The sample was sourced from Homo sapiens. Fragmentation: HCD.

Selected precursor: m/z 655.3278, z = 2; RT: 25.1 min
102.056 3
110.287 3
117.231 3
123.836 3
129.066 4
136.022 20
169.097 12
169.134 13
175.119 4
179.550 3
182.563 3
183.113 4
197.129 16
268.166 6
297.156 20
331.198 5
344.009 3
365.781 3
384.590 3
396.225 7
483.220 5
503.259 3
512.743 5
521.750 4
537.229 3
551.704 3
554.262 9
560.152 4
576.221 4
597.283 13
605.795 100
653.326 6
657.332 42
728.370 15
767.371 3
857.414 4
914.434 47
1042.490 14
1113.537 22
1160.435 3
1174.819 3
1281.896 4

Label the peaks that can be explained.
175.119 [y(1)], 503.259 [y(4)], 657.332 [y(6)], 728.370 [y(7)], 857.414 [y(8)], 914.434 [y(9)], 1042.490 [y(10)], 521.750 [y(10)^2], 1113.537 [y(11)], 605.795 [y(12)^2], 197.129 [b(2)], 268.166 [b(3)], 396.225 [b(4)], 653.326 [b(7)], 512.743 [y(10)-H2O^2], 597.283 [y(12)-NH3^2], 169.134 [a(2)], 169.097 [int. PA], 297.156 [int. PAQ], 483.220 [int. PAQGE], 554.262 [int. PAQGEA], 102.056 [imm E]

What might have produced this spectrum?
  VPAQGEAPGEQAR | very strong, 99%

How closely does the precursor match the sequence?
Calculated m/z: 655.3284; error: -0.9 ppm.

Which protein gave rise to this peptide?
Eukaryotic translation initiation factor 3 subunit B (EIF3B, P55884), residues 101 to 113.